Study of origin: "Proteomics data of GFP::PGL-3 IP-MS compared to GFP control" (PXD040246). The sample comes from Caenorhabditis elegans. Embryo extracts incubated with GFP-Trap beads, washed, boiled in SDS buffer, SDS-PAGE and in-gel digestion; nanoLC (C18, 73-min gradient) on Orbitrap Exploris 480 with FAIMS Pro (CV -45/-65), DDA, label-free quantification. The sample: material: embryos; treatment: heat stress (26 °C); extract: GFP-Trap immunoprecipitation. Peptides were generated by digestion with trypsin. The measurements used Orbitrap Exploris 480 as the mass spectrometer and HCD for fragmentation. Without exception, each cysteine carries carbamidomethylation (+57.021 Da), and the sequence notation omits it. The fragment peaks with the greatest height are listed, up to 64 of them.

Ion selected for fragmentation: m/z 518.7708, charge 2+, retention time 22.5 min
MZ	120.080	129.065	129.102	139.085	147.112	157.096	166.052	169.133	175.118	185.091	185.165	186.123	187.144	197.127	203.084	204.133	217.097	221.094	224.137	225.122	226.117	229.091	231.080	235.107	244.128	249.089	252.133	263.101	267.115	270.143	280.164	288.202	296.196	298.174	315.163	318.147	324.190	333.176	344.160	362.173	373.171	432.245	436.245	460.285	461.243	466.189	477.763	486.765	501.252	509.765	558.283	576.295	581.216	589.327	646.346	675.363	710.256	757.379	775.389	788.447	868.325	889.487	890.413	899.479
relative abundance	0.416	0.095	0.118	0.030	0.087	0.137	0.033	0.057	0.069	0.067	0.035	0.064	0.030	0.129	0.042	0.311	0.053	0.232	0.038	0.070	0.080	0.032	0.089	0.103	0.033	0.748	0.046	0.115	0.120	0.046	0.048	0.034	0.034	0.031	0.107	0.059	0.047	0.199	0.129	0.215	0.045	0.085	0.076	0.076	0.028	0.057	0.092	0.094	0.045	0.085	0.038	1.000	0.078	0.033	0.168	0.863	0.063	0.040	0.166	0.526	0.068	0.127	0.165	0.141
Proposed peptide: M(ox)TLVGSVEGK
Estimated confidence: 0.99
Elemental formula: C43H77N11O16S
Error: +0.0 ppm
Share of listed intensity explained: 65%
Backbone bonds with an ion: 8 of 9
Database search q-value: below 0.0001
Source protein: ribose-phosphate diphosphokinase (prps-1, Q6AHR3)
Residues: 332-341
Organism: Caenorhabditis elegans
Order not fixed by the main ion series: G5-S6
Peak identities: y6 (576.295) | y7 (675.363) | b2 (249.089) | y8 (788.447) | y2 (204.133) | a2 (221.094) | b3 (362.173) | y3 (333.176) | internal VG (157.096) | b3-H2O (344.160) | y9 (889.487) | y1-H2O (129.102) | y3-H2O (315.163) | parent-CH4SO 2+ (486.765) | b2-H2O (231.080) | y1 (147.112) | y4 (432.245) | parent-H2O 2+ (509.765) | internal VGS-H2O (226.117) | y9-H2O 2+ (436.245) | b2-CH4SO (185.091) | y2-H2O (186.123) | internal GSVE (373.171) | y6-H2O (558.283) | internal VGS (244.128) | b3-CH4SO (298.174) | b4 (461.243)